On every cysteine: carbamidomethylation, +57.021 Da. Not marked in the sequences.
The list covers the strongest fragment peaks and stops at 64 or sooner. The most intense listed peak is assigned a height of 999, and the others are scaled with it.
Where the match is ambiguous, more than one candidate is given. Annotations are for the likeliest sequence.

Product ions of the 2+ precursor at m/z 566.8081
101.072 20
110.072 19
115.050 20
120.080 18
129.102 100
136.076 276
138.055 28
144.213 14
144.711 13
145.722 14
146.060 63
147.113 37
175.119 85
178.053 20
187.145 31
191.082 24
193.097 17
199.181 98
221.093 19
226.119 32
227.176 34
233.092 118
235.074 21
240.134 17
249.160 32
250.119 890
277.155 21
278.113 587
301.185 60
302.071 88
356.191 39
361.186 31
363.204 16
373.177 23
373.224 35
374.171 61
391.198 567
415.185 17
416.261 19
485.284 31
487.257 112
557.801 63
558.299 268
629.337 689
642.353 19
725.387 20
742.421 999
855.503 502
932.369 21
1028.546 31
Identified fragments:
175.119,y1
373.224,y3
487.257,y4
558.299,y5
629.337,y6
742.421,y7
855.503,y8
278.113,b2
391.198,b3
356.191,y3-NH3
725.387,y7-NH3
374.171,b3-NH3
250.119,a2
363.204,a3
557.801,p-H2O++
199.181,internal II-CO
227.176,internal II
249.160,internal YI-CO
277.155,internal YI
136.076,Y immonium
ID: NYIIAANPTR (0.99)
Modifications: none
Cleavages seen: 7 of 9
From protein: Large ribosomal subunit protein bL33 (rpmG, A0A3Q8C8U2)
Organism: Liquorilactobacillus hordei
Residues whose order the peaks leave open: N1-Y2, P8-T9

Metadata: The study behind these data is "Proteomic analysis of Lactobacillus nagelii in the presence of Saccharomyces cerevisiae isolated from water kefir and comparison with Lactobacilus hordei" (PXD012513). Sample details: organism: Liquorilactobacillus hordei; strain: TMW 1.1822; material: whole culture cells; treatment: none (single culture); time: 10 hour; medium: water kefir medium. The protein sample was treated with trypsin for digestion. Recorded with HCD fragmentation (instrument: Q Exactive HF).